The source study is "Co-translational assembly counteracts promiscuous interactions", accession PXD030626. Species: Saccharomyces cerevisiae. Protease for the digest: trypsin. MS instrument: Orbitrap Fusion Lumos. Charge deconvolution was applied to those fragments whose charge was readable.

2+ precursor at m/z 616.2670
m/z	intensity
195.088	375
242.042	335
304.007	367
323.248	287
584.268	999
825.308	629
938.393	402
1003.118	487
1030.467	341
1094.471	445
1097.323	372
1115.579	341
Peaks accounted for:
- 1094.471: y9
- 195.088: b2 +HG
- 825.308: b7
- 938.393: b8 +L
- 1030.467: y9-64
- 584.268: prec-64^2
Candidate sequences: {"HGNEEEELM(+15.99)K": "probable, 90%"}
PTMs: oxidation on M9 | Precursor error: +0.6 ppm | Bonds covered: 4 of 9 | Protein's organism: Saccharomyces cerevisiae | Observed mass: 1230.519 Da